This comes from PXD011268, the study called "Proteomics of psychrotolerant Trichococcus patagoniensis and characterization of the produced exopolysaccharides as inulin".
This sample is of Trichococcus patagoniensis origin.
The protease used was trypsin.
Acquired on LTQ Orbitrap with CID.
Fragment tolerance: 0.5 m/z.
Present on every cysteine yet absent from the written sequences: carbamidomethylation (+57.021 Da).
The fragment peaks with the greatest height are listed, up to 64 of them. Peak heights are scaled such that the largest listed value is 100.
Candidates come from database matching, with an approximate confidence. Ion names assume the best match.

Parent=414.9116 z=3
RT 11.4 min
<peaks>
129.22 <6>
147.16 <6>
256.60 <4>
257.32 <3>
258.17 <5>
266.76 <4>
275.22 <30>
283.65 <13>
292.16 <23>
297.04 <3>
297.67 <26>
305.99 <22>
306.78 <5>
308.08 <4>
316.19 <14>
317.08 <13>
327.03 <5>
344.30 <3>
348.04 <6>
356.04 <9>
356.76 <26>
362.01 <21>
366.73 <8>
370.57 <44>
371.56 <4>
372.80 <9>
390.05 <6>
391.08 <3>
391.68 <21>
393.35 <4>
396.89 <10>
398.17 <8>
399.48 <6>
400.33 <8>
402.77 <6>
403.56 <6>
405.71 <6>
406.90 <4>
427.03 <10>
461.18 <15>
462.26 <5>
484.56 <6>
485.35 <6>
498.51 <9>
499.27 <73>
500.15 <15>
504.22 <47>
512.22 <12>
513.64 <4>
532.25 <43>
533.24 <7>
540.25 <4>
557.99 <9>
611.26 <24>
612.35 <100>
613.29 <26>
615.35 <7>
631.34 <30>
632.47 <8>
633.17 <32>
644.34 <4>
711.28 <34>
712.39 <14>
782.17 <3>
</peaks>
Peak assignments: 147.16 (y1), 275.22 (y2), 461.18 (y4), 532.25 (y5), 631.34 (y6), 316.19 (y6^2), 372.80 (y7^2), 499.27 (b5), 612.35 (b6), 711.28 (b7), 356.04 (b7^2), 391.68 (b8^2), 258.17 (y2-NH3), 297.67 (b6-H2O^2), 462.26 (y4 iso1), 500.15 (b5 iso1), 533.24 (y5 iso1), 613.29 (b6 iso1), 632.47 (y6 iso1), 712.39 (b7 iso1)
Best match: RADGVIVAADKK 99%
Explained intensity: 52%
Backbone bonds with an ion: 6 of 11
Protein: PTS system D-fructose-specific IIA component (F1P-forming) (Frc family) /PTS system D-fructose-specific IIB component (F1P-forming) (Frc family) /PTS system D-fructose-specific IIC component (F1P-f... (C8U37_1321, A0A2T5I8B6)
Organism: Trichococcus patagoniensis
Neutral mass: 1241.713 Da